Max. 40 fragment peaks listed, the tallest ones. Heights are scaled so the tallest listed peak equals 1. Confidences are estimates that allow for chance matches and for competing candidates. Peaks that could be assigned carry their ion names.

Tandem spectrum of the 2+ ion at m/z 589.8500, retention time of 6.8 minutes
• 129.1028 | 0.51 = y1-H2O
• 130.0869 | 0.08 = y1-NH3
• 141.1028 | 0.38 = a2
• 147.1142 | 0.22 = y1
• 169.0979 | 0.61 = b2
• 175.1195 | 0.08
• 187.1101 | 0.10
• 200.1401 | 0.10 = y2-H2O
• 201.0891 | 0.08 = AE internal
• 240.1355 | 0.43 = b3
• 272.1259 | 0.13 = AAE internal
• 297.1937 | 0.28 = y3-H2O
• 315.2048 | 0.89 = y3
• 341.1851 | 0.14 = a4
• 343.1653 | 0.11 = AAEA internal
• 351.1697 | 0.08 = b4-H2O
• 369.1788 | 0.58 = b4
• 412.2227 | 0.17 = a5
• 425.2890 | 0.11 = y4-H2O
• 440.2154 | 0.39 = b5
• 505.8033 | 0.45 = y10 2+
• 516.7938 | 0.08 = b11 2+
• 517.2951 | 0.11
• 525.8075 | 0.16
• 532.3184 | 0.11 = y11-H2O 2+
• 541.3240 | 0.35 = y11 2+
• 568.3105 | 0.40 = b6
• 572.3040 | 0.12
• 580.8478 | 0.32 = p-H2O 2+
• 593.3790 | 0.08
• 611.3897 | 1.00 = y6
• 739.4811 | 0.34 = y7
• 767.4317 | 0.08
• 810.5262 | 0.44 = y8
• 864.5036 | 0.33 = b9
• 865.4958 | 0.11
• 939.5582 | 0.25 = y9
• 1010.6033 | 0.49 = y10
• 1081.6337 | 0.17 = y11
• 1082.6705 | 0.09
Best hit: PAAEAKPAKPAK
Estimated probability: 99%
Competing matches: none close
Mods: none
Molecular formula: C53H91N15O15
Theoretical neutral mass: 1177.6819 Da
Precursor error: +3.0 ppm
Share of listed intensity explained: 92%
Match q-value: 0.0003
Protein match: Radical SAM protein (C3Y92_18835, A0A4P6HPF7)
Position in protein: 578-589
Precursor neutral mass: 1177.685 Da
Specificity: one end was not made by the enzyme
Order taken from the database: P7-K9, P10-A11

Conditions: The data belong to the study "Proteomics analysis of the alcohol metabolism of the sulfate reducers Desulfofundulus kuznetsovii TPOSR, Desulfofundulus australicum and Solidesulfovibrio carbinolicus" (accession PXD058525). Experimental condition: material: cells; genotype: wild type; treatment: electron donor: methanol; dose: 20 mM; medium: sulfate basal medium with cobalt and vitamin B12; time: mid-exponential phase. The protease here was trypsin. Fragmentation was carried out by HCD, with Orbitrap Exploris 480 as the instrument.